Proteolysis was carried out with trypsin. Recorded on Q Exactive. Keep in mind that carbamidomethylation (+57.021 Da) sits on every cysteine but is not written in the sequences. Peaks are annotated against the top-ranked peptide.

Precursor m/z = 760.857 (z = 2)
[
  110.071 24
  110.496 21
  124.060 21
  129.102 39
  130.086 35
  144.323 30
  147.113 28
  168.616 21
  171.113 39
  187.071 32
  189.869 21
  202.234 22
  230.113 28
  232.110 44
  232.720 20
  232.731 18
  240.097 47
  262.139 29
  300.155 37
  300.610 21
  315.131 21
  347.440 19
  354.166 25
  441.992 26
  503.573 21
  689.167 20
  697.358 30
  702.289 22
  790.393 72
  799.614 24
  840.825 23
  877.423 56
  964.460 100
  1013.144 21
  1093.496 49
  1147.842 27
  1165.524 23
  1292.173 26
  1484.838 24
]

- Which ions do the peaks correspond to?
  y1 +K = 147.113, y8 = 790.393, y9 +S = 877.423, y10 +S = 964.460, y11 +E = 1093.496, b2 +LG = 171.113, b3 +E = 300.155, y1-H2O = 129.102, y1-NH3 = 130.086, internal-GEQ = 315.131

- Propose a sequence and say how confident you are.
  1. LGEQESSGDTAAEVK | very high, 99%

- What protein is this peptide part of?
  peptidylprolyl isomerase (FKBP15, A0A671YV90), residues 994 to 1008.